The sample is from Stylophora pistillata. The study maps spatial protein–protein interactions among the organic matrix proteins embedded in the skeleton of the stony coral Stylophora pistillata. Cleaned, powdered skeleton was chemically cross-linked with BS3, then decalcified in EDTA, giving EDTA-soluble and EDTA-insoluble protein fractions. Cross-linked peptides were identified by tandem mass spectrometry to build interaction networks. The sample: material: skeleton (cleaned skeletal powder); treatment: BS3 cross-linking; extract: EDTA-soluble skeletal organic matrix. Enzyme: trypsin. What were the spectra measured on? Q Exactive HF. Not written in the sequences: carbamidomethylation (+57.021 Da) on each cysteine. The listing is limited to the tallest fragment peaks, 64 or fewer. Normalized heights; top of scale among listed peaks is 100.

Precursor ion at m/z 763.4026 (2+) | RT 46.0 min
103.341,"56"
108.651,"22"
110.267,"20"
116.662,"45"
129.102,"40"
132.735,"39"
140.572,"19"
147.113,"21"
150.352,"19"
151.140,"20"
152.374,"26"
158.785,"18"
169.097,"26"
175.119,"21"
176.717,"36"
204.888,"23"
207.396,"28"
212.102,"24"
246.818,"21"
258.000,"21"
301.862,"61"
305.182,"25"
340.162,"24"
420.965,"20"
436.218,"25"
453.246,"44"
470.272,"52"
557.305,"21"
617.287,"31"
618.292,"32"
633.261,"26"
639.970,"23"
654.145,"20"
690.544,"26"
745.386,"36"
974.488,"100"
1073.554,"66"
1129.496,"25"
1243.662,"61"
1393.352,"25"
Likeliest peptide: NPAGLVTQSTSPPTR
Confidence: firm, 99%
Theoretical neutral mass: 1524.7896 Da
Backbone bonds with an ion: 9 of 14
Protein: Versican core protein (VCAN, A0A2B4RS15)
Location: 2623-2637
Order not fixed by the main ion series: N1-P2, T7-Q8, S9-T10, P12-T14
Peak annotations:
103.341,"56" <?>
108.651,"22" <?>
110.267,"20" <?>
116.662,"45" <?>
129.102,"40" <?>
132.735,"39" <?>
140.572,"19" <?>
147.113,"21" <?>
150.352,"19" <?>
151.140,"20" <?>
152.374,"26" <?>
158.785,"18" <?>
169.097,"26" <?>
175.119,"21" <y1>
176.717,"36" <?>
204.888,"23" <?>
207.396,"28" <?>
212.102,"24" <b2>
246.818,"21" <?>
258.000,"21" <?>
301.862,"61" <?>
305.182,"25" <?>
340.162,"24" <b4>
420.965,"20" <?>
436.218,"25" <b5-NH3>
453.246,"44" <b5>
470.272,"52" <y4>
557.305,"21" <y5>
617.287,"31" <?>
618.292,"32" <?>
633.261,"26" <?>
639.970,"23" <?>
654.145,"20" <?>
690.544,"26" <?>
745.386,"36" <y7>
974.488,"100" <y9>
1073.554,"66" <y10>
1129.496,"25" <?>
1243.662,"61" <y12>
1393.352,"25" <?>